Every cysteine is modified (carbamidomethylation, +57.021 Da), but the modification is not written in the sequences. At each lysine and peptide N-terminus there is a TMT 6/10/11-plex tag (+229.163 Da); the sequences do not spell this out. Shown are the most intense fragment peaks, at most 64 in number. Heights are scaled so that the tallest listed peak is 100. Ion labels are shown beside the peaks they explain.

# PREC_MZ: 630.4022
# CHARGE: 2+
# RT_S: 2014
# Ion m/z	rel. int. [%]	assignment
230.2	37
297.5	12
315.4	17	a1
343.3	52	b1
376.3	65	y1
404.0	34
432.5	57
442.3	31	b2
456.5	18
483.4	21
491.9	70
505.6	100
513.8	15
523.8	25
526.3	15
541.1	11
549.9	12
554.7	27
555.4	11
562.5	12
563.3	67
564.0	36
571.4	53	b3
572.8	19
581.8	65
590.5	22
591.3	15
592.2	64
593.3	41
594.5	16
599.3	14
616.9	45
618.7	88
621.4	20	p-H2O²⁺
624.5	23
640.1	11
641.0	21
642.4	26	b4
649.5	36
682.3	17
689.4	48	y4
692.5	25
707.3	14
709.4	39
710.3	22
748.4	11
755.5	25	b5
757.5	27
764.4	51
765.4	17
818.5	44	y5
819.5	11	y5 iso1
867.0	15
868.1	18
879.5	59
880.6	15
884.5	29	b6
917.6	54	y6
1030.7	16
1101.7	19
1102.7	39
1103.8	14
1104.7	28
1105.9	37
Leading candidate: LVEAIEK - 0.50; alternatively LVEALEK - 0.50
I/L variants: identical fragment masses.
Observed mass: 1258.790 Da

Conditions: Sample source (organism): Homo sapiens. Protein digestion was performed with trypsin. These are CID spectra. The fragment scans are low resolution (about ±0.5 m/z).